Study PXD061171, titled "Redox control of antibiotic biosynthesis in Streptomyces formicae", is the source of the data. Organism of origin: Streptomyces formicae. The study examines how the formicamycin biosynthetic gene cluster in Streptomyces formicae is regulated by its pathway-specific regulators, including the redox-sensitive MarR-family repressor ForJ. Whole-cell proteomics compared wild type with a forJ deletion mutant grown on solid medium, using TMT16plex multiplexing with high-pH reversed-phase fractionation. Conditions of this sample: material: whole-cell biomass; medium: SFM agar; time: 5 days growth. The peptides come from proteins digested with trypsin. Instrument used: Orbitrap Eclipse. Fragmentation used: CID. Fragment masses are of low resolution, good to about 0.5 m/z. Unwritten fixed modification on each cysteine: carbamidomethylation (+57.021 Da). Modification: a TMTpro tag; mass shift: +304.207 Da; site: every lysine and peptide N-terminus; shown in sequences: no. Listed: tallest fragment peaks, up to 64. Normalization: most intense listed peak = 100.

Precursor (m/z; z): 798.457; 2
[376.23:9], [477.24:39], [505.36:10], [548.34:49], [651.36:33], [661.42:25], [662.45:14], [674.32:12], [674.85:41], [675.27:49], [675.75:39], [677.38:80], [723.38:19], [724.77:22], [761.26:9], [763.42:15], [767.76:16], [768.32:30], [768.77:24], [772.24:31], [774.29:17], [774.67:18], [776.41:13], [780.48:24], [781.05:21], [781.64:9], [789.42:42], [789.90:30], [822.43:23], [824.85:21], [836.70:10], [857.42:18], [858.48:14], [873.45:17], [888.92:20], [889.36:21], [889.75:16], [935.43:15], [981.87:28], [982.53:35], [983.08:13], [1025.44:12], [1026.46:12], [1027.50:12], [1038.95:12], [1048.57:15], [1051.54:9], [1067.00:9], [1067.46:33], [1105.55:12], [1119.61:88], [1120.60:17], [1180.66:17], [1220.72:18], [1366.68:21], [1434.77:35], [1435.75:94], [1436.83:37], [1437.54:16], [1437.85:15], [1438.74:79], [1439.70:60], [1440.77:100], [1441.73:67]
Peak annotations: 723.38 -> y7, 822.43 -> y8 +V, 935.43 -> y9 +I, 1048.57 -> y10 +L, 1119.61 -> y11 +A, 477.24 -> b2 +GD, 548.34 -> b3 +A, 661.42 -> b4 +L, 774.67 -> b5 +I, 873.45 -> b6 +V, 1180.66 -> b9 +SYG, 1105.55 -> b8-18, 789.42 -> prec-18^2+, 662.45 -> b4 isotope, 1120.60 -> y11 isotope
Candidate sequences:
* GDALIVSYGAIGR - confident
Modified residues: only the fixed ones | Molecular formula: C65[13C]7H119N17[15N]2O21 | Calculated mass: 1594.9003 Da | Backbone bonds with an ion: 6 of 12 | From protein: Putative cytochrome P450 hydroxylase (KY5_3596, A0A291QAY8) | Residues: 305-317 | Protein's organism: Streptomyces formicae | Precursor neutral mass: 1594.899 Da | Stretches of unproven order: G1-D2, S7-G9, A10-R13